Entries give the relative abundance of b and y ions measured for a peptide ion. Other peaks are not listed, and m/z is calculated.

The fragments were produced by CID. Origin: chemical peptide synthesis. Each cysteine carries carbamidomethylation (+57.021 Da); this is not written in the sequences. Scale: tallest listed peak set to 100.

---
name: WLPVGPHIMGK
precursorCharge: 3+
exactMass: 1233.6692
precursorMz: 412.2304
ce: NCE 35
mz_array: [147.1128, 168.0910, 204.1343, 293.1625, 300.1707, 335.1747, 341.6889, 370.1996, 394.2161, 397.2234, 419.7338, 448.2588, 450.7581, 496.2918, 516.2784, 524.8022, 544.7891, 553.3133, 585.3177, 650.3661, 682.3705, 739.3920, 787.4250, 838.4604, 935.5131]
intensity_array: [1, 1, 2, 1, 100, 3, 4, 9, 6, 4, 10, 4, 1, 1, 5, 44, 6, 2, 1, 1, 2, 19, 1, 2, 1]
assignment: ["y1", "y3(2+)", "y2", "y5(2+)", "b2", "y3", "y6(2+)", "y7(2+)", "b7(2+)", "b3", "y8(2+)", "y4", "b8(2+)", "b4", "b9(2+)", "y10(2+)", "b10(2+)", "b5", "y5", "b6", "y6", "y7", "b7", "y8", "y9"]

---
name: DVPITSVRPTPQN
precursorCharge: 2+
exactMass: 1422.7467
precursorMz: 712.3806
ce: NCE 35
mz_array: [215.1026, 261.1194, 312.1554, 358.1721, 406.2247, 425.2395, 459.2198, 483.2744, 500.2645, 526.2871, 556.2725, 582.3246, 605.3329, 613.3192, 646.3539, 654.8671, 712.3737, 712.3876, 811.4421, 868.4887, 898.4741, 965.5414, 999.5218, 1066.5891, 1112.6058, 1163.6418, 1209.6586, 1291.7004, 1308.7271]
intensity_array: [1, 1, 2, 7, 1, 1, 1, 1, 1, 3, 12, 1, 100, 1, 7, 6, 1, 1, 4, 15, 6, 1, 8, 8, 1, 1, 2, 1, 1]
assignment: ["b2", "y2", "b3", "y3", "y7(2+)", "b4", "y4", "b9(2+)", "y9(2+)", "b5", "y5", "b11(2+)", "y11(2+)", "b6", "b12(2+)", "y12(2+)", "y6", "b7", "y7", "b8", "y8", "b9", "y9", "b10", "y10", "b11", "y11", "b12", "y12"]

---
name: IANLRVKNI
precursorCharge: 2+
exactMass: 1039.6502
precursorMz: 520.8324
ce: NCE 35
mz_array: [185.1284, 237.1577, 246.1448, 284.6819, 299.1714, 315.2083, 334.2161, 374.2398, 398.2636, 412.2554, 428.7718, 455.2851, 464.2903, 473.3082, 568.3566, 629.4093, 667.4250, 742.4934, 795.5200, 856.5363, 909.5629, 927.5734]
intensity_array: [6, 1, 16, 1, 6, 1, 1, 7, 12, 2, 33, 64, 100, 7, 16, 13, 13, 8, 61, 25, 2, 9]
assignment: ["b2", "y4(2+)", "y2", "b5(2+)", "b3", "y5(2+)", "b6(2+)", "y3", "b7(2+)", "b4", "y7(2+)", "b8(2+)", "y8(2+)", "y4", "b5", "y5", "b6", "y6", "b7", "y7", "b8", "y8"]

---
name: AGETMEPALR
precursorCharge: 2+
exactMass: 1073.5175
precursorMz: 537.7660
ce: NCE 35
mz_array: [175.1190, 258.1085, 288.2030, 293.1714, 359.1561, 359.2401, 409.2155, 456.2929, 473.7368, 490.1966, 502.2475, 585.3355, 619.2392, 716.2920, 716.3760, 787.3291, 817.4236, 900.4131, 946.4662, 1003.4877]
intensity_array: [9, 11, 5, 1, 18, 18, 3, 100, 13, 35, 6, 80, 43, 47, 47, 5, 40, 11, 2, 1]
assignment: ["y1", "b3", "y2", "y5(2+)", "b4", "y3", "y7(2+)", "y4", "y8(2+)", "b5", "y9(2+)", "y5", "b6", "b7", "y6", "b8", "y7", "b9", "y8", "y9"]

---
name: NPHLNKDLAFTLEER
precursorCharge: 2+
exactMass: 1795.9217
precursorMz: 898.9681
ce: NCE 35
mz_array: [304.1616, 349.1619, 410.2090, 433.2041, 433.2243, 462.2459, 502.2696, 546.2882, 547.2798, 576.2889, 611.3273, 626.3276, 647.3359, 668.3488, 704.3839, 724.8908, 747.3910, 793.4203, 794.4043, 819.4108, 841.9467, 865.4414, 932.4948, 978.5255, 1003.5320, 1093.5524, 1150.6003, 1221.6473, 1251.6481, 1335.6903, 1364.7321, 1448.7744, 1493.7747, 1585.8333, 1622.8173]
intensity_array: [1, 1, 1, 1, 1, 1, 1, 1, 1, 1, 1, 1, 1, 1, 1, 2, 1, 100, 21, 1, 5, 2, 1, 3, 1, 4, 1, 2, 1, 5, 1, 4, 1, 1, 1]
assignment: ["y2", "b3", "b7(2+)", "y3", "y7(2+)", "b4", "b9(2+)", "y4", "y9(2+)", "b5", "y10(2+)", "b11(2+)", "y5", "y11(2+)", "b6", "y12(2+)", "b13(2+)", "y13(2+)", "y6", "b7", "y14(2+)", "y7", "b8", "y8", "b9", "y9", "b10", "y10", "b11", "y11", "b12", "y12", "b13", "y13", "b14"]